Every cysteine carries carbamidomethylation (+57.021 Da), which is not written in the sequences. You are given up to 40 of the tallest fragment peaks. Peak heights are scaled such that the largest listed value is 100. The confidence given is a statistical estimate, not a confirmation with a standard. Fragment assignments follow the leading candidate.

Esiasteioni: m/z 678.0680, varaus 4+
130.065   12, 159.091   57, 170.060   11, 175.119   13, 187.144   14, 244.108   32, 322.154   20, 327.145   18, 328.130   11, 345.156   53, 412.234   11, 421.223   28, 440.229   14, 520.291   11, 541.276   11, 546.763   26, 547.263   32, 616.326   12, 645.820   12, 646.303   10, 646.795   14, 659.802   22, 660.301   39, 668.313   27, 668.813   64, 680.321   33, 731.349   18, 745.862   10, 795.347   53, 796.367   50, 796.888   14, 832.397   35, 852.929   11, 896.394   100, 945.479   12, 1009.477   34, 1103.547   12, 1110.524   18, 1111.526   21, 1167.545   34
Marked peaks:
y1: 175.119
y12++: 745.862
y14++: 852.929
imm(W): 159.091
ID: SHFEQW[Dioxidation]GTLTDCVVMRDPNTKR 0.30

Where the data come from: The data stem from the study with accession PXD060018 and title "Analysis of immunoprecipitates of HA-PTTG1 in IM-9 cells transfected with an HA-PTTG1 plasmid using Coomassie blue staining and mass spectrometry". This sample is of Homo sapiens origin. Recorded for this sample: strain: IM-9; material: cells; genotype: overexpression of HA-PTTG1; treatment: anti-HA immunoprecipitation (bait HA-PTTG1); extract: anti-HA agarose immunoprecipitate, SDS-PAGE gel bands. Cleaved with trypsin. Fragment spectra were generated by HCD and measured on LTQ Orbitrap.